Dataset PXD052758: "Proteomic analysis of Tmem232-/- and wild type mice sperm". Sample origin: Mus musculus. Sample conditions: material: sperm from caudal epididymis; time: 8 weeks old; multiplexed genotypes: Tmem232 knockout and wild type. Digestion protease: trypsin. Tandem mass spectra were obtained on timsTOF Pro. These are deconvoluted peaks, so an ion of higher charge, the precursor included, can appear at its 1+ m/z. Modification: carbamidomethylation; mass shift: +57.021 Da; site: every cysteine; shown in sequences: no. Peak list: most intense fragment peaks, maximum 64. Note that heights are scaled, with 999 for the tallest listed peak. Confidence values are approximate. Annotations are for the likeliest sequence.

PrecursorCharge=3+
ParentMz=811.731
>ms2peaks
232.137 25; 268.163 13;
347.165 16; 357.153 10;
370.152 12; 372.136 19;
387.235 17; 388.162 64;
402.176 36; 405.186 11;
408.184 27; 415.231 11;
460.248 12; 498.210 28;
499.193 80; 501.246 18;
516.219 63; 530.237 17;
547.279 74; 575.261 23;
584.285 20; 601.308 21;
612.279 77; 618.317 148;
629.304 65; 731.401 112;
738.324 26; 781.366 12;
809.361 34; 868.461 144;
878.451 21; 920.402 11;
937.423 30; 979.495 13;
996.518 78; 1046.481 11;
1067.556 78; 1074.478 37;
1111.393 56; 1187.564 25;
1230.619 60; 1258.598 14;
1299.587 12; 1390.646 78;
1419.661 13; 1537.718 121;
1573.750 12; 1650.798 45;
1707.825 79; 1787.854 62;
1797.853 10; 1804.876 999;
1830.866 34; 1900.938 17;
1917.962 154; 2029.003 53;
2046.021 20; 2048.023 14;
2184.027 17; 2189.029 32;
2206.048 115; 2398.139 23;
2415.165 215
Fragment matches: 232.14 y2+, 347.17 y3+, 460.25 y4+, 547.28 y5+, 618.32 y6+, 731.40 y7+, 868.46 y8+, 996.52 y9+, 1067.56 y10+, 1230.62 y11+, 1390.65 y12+, 1537.72 y13+, 1650.80 y14+, 1707.83 y15+, 1804.88 y16+, 1917.96 y17+, 2046.02 y18+, 2206.05 y19+, 388.16 b3+, 516.22 b4+, 629.30 b5+, 979.50 y9-NH3+, 1787.85 y16-NH3+, 1900.94 y17-NH3+, 2029.00 y18-NH3+, 2189.03 y19-NH3+, 370.15 b3-H2O+, 498.21 b4-H2O+, 499.19 b4-NH3+, 612.28 b5-NH3+, 878.45 b8-H2O+, 1419.66 b12-H2O+, 1797.85 b15-H2O+, 2184.03 b19-H2O+, 601.31 a5+, 268.16 LPG internal, 402.18 CQL internal, 415.23 PGLF internal, 501.25 VCQL internal, 575.26 PGLFC internal, 738.32 PGLFCY internal
Interpretation: QVCQLPGLFCYAQHIASIDGR 0.99
Modifications: only the fixed ones | Formula: C106H165N31O31S2 | Monoisotopic mass: 2432.1729 Da | Explained intensity: 83% | Bonds covered: 18 of 20 | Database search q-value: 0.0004 | Taxon: Mus musculus | Precursor neutral mass: 2432.171 Da | Residues whose order the peaks leave open: Q1-V2, G20-R21